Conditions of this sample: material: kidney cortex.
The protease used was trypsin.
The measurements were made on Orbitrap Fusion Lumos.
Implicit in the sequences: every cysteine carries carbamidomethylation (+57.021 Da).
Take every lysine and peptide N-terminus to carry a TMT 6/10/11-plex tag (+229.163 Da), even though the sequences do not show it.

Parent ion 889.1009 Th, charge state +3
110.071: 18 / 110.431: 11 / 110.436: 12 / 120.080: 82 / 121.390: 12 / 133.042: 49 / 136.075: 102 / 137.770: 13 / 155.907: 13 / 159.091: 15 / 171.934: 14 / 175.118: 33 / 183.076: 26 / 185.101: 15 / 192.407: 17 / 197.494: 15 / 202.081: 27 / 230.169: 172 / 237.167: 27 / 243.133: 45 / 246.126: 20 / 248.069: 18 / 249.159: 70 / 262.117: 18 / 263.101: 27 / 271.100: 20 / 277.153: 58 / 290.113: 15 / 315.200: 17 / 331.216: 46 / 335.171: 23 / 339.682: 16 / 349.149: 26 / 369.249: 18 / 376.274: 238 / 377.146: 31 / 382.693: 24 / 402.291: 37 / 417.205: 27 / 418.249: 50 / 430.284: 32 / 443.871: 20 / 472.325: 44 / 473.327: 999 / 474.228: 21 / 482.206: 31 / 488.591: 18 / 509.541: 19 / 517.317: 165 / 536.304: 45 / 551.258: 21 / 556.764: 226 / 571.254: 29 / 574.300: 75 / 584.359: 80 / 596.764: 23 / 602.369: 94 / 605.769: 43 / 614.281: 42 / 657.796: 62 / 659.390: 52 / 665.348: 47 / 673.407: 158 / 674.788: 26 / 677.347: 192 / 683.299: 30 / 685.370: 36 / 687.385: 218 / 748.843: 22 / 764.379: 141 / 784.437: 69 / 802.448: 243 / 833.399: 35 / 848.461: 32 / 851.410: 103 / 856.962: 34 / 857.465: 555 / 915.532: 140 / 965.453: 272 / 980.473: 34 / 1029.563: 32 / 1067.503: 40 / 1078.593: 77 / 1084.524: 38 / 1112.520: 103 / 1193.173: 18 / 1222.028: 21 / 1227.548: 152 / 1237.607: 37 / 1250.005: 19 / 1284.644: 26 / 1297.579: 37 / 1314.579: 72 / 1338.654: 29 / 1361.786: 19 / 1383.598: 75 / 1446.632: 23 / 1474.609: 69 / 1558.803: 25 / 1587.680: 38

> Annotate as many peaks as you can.
y1 = 376.274 | y2 = 473.327 | y2²⁺ = 237.167 | y3 = 602.369 | y4 = 673.407 | y5 = 802.448 | y6 = 915.532 | y7 = 1078.593 | b1 = 331.216 | b2 = 418.249 | b3 = 517.317 | b4 = 677.347 | b5 = 764.379 | b6 = 851.410 | b7 = 965.453 | b8 = 1112.520 | b9 = 1227.548 | b10 = 1314.579 | b11 = 1474.609 | b12 = 1587.680 | y3-H2O = 584.359 | y5-H2O = 784.437 | b6-H2O = 833.399 | a8 = 1084.524 | internal SN = 202.081 | internal IE = 243.133 | internal CS = 248.069 | internal LY-CO = 249.159 | internal NF = 262.117 | internal FD = 263.101 | internal LY = 277.153 | internal SNF = 349.149 | internal NFD = 377.146 | immonium F = 120.080 | immonium C(cam) = 133.042 | immonium Y = 136.075 | tag ion = 230.169

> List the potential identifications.
TSVCSSNFDSCLYIEAEPK, probability 99%

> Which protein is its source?
MAC-inhibitory protein (A0ABI7Z3H5), residues 41 to 59 (shared; other genes: 1).

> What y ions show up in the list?
y1, y2, y3, y4, y5, y6 and y7.

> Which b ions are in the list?
b1, b2, b3, b4, b5, b6, b7, b8, b9, b10, b11 and b12.

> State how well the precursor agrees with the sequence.
The theoretical value, m/z 889.1012, yields a relative error of -0.3 ppm.